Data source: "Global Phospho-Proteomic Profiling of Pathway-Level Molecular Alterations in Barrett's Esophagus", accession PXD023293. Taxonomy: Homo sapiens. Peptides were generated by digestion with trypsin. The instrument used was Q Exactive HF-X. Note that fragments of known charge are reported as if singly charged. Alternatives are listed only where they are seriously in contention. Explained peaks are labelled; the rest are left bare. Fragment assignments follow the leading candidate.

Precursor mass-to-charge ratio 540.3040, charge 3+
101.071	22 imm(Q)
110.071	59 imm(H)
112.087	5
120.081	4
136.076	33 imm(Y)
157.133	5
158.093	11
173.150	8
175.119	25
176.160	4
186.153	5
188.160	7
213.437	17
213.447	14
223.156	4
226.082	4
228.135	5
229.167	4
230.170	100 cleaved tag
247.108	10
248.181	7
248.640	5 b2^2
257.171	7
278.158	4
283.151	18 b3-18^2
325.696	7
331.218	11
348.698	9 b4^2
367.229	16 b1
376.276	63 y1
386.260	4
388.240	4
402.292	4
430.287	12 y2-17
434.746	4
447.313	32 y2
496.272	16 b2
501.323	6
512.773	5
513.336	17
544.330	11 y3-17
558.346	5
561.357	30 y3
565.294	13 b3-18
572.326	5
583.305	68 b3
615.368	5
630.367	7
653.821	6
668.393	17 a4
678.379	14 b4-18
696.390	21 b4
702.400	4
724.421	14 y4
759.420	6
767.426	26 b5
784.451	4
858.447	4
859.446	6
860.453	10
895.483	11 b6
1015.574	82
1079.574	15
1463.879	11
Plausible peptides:
1. [TMT6plex]-HESLAQYNAK[TMT6plex] | 99%
Error: +1.3 ppm | From protein: Phosphatidylinositol 3-kinase regulatory subunit beta (PIK3R2, O00459) | Protein positions: 407-416 | Organism: Homo sapiens | Precursor neutral mass: 1617.890 Da